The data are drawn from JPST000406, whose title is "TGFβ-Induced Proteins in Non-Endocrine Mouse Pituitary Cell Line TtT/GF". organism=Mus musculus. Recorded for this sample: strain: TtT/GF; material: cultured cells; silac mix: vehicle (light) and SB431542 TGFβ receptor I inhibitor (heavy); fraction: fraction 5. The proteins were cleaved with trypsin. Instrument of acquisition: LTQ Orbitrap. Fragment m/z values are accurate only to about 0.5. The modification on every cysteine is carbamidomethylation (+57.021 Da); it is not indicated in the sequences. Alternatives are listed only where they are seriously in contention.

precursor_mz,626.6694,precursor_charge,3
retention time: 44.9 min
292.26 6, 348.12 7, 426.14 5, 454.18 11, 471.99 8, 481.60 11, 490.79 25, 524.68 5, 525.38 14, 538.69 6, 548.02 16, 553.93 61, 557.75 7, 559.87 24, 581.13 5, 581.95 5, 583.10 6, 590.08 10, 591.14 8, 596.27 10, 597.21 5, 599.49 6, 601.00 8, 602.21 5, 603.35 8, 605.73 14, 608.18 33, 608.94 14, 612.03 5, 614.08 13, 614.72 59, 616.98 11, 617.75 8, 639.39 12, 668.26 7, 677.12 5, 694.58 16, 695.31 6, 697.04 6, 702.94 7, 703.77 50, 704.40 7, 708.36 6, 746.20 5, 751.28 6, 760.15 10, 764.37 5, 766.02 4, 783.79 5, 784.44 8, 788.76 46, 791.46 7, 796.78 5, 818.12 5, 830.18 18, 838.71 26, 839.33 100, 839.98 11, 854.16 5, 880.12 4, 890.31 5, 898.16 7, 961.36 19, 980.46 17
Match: SLTGIEYK(+6)PVSATGAEDK(+6) (very high)
Calculated monoisotopic mass: 1876.9821 Da | Explained intensity: 35% | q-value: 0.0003 | Taxon: Mus musculus | Precursor neutral mass: 1876.986 Da | Residues the ladder does not order: S1-L2, G4-I5, P9-V10, S11-T13, G14-K18
Fragment matches:
y16++	839.33
y13++	703.77
y15++	788.76
y10++	490.79
y10+	980.46
b10++	548.02
y5+	525.38
y12++	639.39
b5-H2O+	454.18
y8+	784.44
b7+	764.37